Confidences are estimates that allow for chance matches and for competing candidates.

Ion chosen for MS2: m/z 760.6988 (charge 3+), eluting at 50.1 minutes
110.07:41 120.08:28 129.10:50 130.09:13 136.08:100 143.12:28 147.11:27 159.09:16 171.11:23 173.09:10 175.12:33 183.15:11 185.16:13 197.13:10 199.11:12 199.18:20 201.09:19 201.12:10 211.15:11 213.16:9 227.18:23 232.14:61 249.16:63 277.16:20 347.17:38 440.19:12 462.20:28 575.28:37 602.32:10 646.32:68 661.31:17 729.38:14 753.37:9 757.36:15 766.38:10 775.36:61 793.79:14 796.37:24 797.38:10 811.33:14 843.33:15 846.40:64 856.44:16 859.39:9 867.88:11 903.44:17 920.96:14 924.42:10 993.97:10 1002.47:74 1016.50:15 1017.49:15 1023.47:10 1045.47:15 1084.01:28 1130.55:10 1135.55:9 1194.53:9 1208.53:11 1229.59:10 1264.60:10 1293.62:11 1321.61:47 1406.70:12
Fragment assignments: {"175.12": "y1 +R", "232.14": "y2 +G", "347.17": "y3 +D", "462.20": "y4 +D", "575.28": "y5 +I", "646.32": "y6 +A", "775.36": "y7 +E", "846.40": "y8 +A", "1016.50": "y10 +GL", "856.44": "y16++", "920.96": "y17++ +E", "1002.47": "y18++ +M[Dioxidation]", "1084.01": "y19++ +Y", "277.16": "b2 +LY", "440.19": "b3 +M[Dioxidation]", "796.37": "b6 +EAR", "1135.55": "b9 +PLE", "1264.60": "b10 +E", "1321.61": "b11 +G", "661.31": "b11++", "753.37": "b13++ +LA", "757.36": "y7-H2O", "993.97": "y18-NH3++", "249.16": "a2", "1293.62": "a11", "143.12": "int(GL-CO)", "171.11": "int(GL)", "173.09": "int(EA-CO)", "183.15": "int(PL-CO)", "201.09": "int(EA)", "211.15": "int(PL)", "136.08": "immonium Y"}
Peptide: LYM[Dioxidation]EARPLEEGLAEAIDDGR
P(correct): 0.90
Modifications: dioxidation on M3; Molecular formula: C96H154N26O36S; Calculated mass: 2279.0740 Da; Mass error: +0.3 ppm; Intensity explained: 66%; Stretches of unproven order: A5-R6, P7-E9

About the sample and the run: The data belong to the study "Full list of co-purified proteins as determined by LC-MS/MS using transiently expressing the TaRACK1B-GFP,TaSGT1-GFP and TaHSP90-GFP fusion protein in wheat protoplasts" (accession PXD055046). Material from Triticum aestivum was analysed. Experimental condition: material: protoplasts; genotype: transient expression of TaSGT1-GFP; treatment: bait TaSGT1-GFP; time: 16 h after transfection; extract: immunoprecipitation eluate. Enzyme: trypsin. Precursors were fragmented using HCD.